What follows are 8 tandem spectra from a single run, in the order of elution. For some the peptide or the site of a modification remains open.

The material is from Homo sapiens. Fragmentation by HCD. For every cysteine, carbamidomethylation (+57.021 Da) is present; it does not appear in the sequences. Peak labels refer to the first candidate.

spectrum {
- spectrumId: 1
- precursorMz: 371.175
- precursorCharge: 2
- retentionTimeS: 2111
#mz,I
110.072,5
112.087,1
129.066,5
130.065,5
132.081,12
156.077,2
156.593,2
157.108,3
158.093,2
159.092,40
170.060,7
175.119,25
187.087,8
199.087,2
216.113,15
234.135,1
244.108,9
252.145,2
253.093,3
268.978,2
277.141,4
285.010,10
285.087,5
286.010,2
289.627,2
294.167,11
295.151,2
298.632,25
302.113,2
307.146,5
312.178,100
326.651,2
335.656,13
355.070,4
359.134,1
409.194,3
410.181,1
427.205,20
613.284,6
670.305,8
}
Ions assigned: 175.119: y1, 312.178: y2, 427.205: y3, 613.284: y4, 307.146: y4(2+), 670.305: y5, 335.656: y5(2+), 129.066: b2, 157.108: y1-H2O, 158.093: y1-NH3, 294.167: y2-H2O, 295.151: y2-NH3, 409.194: y3-H2O, 410.181: y3-NH3, 298.632: y4-NH3(2+), 326.651: y5-H2O(2+), 216.113: GW-CO internal, 244.108: GW internal, 253.093: DH internal, 302.113: WD internal, 359.134: GWD internal, 110.072: imm H, 112.087: imm R-NH3, 159.092: imm W
Candidate sequences:
  AGWDHR (confidence 99%)
Theoretical neutral mass: 740.3354 Da
Backbone bonds with an ion: 5 of 5
Neutral mass: 740.335 Da

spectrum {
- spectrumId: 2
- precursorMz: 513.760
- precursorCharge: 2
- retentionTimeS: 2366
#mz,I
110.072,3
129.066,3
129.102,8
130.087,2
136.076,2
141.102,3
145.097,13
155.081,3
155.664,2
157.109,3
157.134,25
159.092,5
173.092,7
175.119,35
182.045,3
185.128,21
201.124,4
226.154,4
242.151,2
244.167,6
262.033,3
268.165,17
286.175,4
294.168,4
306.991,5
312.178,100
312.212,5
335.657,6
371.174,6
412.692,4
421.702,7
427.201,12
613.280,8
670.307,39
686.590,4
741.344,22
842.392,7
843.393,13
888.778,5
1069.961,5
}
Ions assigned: 175.119: y1, 312.178: y2, 427.201: y3, 613.280: y4, 670.307: y5, 335.657: y5(2+), 741.344: y6, 371.174: y6(2+), 842.392: y7, 421.702: y7(2+), 185.128: b2, 286.175: b3, 157.109: y1-H2O, 294.168: y2-H2O, 412.692: y7-H2O(2+), 268.165: b3-H2O, 157.134: a2, 129.066: AG internal, 145.097: AT-CO internal, 155.081: AT-H2O internal, 173.092: AT internal, 110.072: imm H, 159.092: imm W
Candidate sequences:
  LATAGWDHR (confidence 99%)
Theoretical neutral mass: 1025.5043 Da
Backbone bonds with an ion: 7 of 8
Neutral mass: 1025.505 Da

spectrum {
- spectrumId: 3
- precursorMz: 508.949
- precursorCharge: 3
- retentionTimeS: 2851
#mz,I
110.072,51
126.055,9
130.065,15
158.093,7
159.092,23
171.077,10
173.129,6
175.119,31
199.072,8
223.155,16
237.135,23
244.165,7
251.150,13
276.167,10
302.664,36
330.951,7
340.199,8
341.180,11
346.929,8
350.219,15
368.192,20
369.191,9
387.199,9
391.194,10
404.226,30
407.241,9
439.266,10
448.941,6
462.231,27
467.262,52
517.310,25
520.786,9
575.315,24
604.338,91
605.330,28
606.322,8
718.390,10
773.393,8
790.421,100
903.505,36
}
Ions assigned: 175.119: y1, 276.167: y2, 404.226: y3, 517.310: y4, 604.338: y5, 790.421: y6, 903.505: y7, 520.786: y8(2+), 158.093: y1-NH3, 387.199: y3-NH3, 773.393: y6-NH3, 199.072: b2-NH3, 368.192: b4-H2O, 467.262: b5-H2O, 302.664: b6-H2O(2+), 718.390: b7-NH3, 223.155: HI-CO internal, 237.135: VH internal, 251.150: HI internal, 350.219: LVH internal, 407.241: GLVH internal, 110.072: imm H, 159.092: imm W
Candidate sequences:
  QSGLVHIWSLQTR (confidence 99%)
Theoretical neutral mass: 1523.8209 Da
Backbone bonds with an ion: 8 of 12
Neutral mass: 1523.825 Da

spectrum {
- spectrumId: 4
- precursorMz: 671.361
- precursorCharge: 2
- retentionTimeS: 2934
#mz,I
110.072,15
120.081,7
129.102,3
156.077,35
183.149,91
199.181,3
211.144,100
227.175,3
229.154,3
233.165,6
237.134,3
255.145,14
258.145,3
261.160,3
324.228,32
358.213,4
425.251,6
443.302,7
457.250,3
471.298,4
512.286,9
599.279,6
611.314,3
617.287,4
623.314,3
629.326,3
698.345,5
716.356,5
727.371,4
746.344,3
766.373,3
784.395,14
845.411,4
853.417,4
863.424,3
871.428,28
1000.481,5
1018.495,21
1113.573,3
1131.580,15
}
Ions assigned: 156.077: y1, 255.145: y2, 425.251: y4, 512.286: y5, 727.371: y7, 784.395: y8, 871.428: y9, 1018.495: y10, 1131.580: y11, 211.144: b2, 324.228: b3, 471.298: b4, 237.134: y2-H2O, 623.314: y6-NH3, 853.417: y9-H2O, 1000.481: y10-H2O, 1113.573: y11-H2O, 183.149: a2, 443.302: a4, 199.181: LL-CO internal, 227.175: LL internal, 233.165: LF-CO internal, 258.145: SGL internal, 261.160: LF internal, 110.072: imm H, 120.081: imm F
Candidate sequences:
  PLLFSGSQSGLVH (confidence 99%)
Theoretical neutral mass: 1340.7089 Da
Backbone bonds with an ion: 9 of 12
Neutral mass: 1340.707 Da

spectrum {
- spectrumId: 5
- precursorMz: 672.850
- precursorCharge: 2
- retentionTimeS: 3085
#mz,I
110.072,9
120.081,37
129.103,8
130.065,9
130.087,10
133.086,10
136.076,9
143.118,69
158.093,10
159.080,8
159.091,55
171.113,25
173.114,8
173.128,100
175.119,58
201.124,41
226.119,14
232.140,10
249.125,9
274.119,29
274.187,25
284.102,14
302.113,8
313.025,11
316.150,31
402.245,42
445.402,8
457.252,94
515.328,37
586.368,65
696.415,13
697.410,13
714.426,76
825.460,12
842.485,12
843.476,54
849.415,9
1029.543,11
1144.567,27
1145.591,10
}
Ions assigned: 175.119: y1, 274.187: y2, 402.245: y3, 515.328: y4, 586.368: y5, 714.426: y6, 843.476: y7, 1029.543: y8, 1144.567: y9, 201.124: b2, 316.150: b3, 158.093: y1-NH3, 173.128: a2, 274.119: DW-CO internal, 302.113: DW internal, 159.091: imm W
Candidate sequences:
  SLDWQ(+0.98)QALQVR (confidence 99%)
Theoretical neutral mass: 1343.6834 Da
Backbone bonds with an ion: 9 of 10
Neutral mass: 1343.685 Da

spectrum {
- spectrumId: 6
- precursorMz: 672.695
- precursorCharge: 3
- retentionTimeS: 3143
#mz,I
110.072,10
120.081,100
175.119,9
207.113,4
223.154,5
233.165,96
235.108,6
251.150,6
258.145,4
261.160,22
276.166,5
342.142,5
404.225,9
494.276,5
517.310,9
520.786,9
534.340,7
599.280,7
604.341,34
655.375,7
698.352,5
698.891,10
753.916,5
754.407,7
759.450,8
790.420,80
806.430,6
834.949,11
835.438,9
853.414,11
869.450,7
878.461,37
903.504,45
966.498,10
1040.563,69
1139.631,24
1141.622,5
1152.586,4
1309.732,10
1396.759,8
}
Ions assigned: 175.119: y1, 276.166: y2, 404.225: y3, 517.310: y4, 604.341: y5, 790.420: y6, 903.504: y7, 1040.563: y8, 520.786: y8(2+), 1139.631: y9, 1309.732: y11, 655.375: y11(2+), 1396.759: y12, 698.891: y12(2+), 806.430: y14(2+), 834.949: y15(2+), 878.461: y16(2+), 261.160: b2, 753.916: y13-H2O(2+), 754.407: y13-NH3(2+), 869.450: y16-H2O(2+), 698.352: b13-NH3(2+), 233.165: a2, 207.113: FS-CO internal, 223.154: HI-CO internal, 235.108: FS internal, 251.150: HI internal, 258.145: SGL internal, 110.072: imm H, 120.081: imm F
Candidate sequences:
  LFSGSQSGLVHIWSLQTR (confidence 99%)
Theoretical neutral mass: 2015.0589 Da
Backbone bonds with an ion: 14 of 17
Neutral mass: 2015.063 Da

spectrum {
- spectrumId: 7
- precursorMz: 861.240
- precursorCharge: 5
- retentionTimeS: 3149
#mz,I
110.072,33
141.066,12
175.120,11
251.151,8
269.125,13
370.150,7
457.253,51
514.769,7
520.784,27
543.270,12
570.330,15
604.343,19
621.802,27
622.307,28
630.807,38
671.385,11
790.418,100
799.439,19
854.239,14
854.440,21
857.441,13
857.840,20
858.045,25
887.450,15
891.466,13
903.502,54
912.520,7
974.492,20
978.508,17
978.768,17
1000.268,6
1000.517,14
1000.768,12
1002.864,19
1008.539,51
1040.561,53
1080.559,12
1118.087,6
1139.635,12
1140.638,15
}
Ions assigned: 175.120: y1, 604.343: y5, 790.418: y6, 903.502: y7, 1040.561: y8, 520.784: y8(2+), 1139.635: y9, 570.330: y9(2+), 1008.539: y18(2+), 857.840: precursor-NH3(5+), 251.151: LH internal, 110.072: imm H, 858.045: precursor-NH3(5+) iso1, 1140.638: y9 iso1
Candidate sequences:
  TQ(+0.98)SPVHALHFCEGAQAQGRPLLFSGSQSGLVHIWSLQTR (confidence 25%)
  TQSPVHALHFCEGAQAQGRPLLFSGSQSGLVHIWSLQTR picked at isotope +1 (confidence 15%)
  TQSPVHALHFCEGAQ(+0.98)AQGRPLLFSGSQSGLVHIWSLQTR (confidence 10%)
  TQSPVHALHFCEGAQAQ(+0.98)GRPLLFSGSQSGLVHIWSLQTR (confidence 10%)
  none of these (confidence 40%)
Neutral mass: 4301.164 Da

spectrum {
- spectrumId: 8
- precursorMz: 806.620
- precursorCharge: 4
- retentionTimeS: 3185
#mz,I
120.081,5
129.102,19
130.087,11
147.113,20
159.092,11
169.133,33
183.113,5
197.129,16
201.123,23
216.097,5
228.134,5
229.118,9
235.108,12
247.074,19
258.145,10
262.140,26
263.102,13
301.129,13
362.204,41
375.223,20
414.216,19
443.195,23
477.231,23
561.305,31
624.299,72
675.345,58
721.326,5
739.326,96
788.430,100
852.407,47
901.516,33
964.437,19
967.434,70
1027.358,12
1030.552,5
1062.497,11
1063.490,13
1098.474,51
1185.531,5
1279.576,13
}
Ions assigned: 147.113: y1, 362.204: y3, 477.231: y4, 624.299: y5, 739.326: y6, 852.407: y7, 967.434: y8, 1098.474: y9, 129.102: y1-H2O, 130.087: y1-NH3, 258.145: y2-NH3, 169.133: PV-CO internal, 197.129: PV internal, 201.123: DL-CO internal, 216.097: SQ internal, 229.118: DL internal, 235.108: DF-CO internal, 247.074: MD internal, 263.102: DF internal, 443.195: PVMD internal, 120.081: imm F
Candidate sequences:
  DVSEQKVCSRIACHEEPVMDLDFDSQK picked at isotope +1 (confidence 90%)
Theoretical neutral mass: 3221.4427 Da
Backbone bonds with an ion: 8 of 26
Neutral mass: 3222.451 Da (M+1 peak)